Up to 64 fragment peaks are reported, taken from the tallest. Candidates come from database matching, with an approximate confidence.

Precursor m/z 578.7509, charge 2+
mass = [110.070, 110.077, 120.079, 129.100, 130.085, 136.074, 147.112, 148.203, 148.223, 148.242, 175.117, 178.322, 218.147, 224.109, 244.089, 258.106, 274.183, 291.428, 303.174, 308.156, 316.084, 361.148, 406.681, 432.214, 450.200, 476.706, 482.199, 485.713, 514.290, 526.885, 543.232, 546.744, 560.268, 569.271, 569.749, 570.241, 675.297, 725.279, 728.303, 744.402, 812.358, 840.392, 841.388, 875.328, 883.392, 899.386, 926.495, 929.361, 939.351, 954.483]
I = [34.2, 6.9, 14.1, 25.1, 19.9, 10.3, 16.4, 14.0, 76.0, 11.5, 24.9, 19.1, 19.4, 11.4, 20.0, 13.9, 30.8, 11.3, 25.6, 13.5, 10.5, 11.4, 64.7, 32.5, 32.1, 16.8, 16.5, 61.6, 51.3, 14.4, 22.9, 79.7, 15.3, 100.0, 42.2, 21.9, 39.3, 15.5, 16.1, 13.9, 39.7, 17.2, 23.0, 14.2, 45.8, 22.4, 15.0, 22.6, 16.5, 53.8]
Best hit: ADASHQDEQR - high
Molecular formula: C44H69N17O20
Monoisotopic mass: 1155.4905 Da
Precursor mass error: -2.8 ppm
Intensity explained: 39%
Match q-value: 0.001
Neutral mass: 1155.487 Da
Annotated peaks:
y1 175.117
y2 303.174
y3 432.214
y5 675.297
y6 812.358
y6++ 406.681
y7 899.386
y7++ 450.200
y8++ 485.713
y9++ 543.232
b3 258.106
b5 482.199
b7 725.279
y8-H2O++ 476.706
precursor-H2O++ 569.749
precursor-NH3++ 570.241
immonium H 110.070

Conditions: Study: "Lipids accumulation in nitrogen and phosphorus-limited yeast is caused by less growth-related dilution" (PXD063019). Organisms in this study: Yarrowia lipolytica and Rhodotorula toruloides. Sample conditions: strain: IFO0880; material: cells; method: label-free data-dependent acquisition, Orbitrap Fusion Lumos. Proteolytic enzyme: trypsin. Acquired with HCD fragmentation.